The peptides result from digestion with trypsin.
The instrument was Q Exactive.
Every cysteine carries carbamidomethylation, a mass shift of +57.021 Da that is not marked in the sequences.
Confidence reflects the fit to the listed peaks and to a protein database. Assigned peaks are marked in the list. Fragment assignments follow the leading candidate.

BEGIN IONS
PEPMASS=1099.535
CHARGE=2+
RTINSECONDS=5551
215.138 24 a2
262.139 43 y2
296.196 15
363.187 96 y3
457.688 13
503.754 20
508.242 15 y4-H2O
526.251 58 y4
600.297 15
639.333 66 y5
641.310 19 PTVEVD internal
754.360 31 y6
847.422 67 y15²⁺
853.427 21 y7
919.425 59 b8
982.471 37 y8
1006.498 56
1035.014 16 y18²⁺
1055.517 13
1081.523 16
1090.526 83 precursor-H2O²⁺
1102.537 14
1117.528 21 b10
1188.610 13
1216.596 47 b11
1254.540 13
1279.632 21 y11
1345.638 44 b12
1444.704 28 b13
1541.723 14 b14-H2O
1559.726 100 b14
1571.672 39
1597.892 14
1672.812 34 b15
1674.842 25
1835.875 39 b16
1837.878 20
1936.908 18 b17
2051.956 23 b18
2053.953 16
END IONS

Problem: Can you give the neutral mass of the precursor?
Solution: It is 2197.055 Da, since (m/z − 1.00728) × 2 gives that value.

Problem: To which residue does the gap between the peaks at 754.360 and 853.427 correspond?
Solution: With a residue mass of 99.068, valine (V) matches the gap of 99.067.

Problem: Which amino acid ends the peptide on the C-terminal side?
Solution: Residue: lysine (K).

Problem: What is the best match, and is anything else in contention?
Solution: EIFDSRGNPTVEVDLYTDK
Match probability: 99%

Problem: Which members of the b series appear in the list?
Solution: b8, b10, b11, b12, b13, b14, b15, b16, b17 and b18.

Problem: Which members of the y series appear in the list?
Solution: y2, y3, y4, y5, y6, y7, y8, y11, y15 and y18.

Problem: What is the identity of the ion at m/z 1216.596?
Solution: Assignment for m/z 1216.596: b11, i.e. the first 11 residues (EIFDSRGNPTV), charge 1+.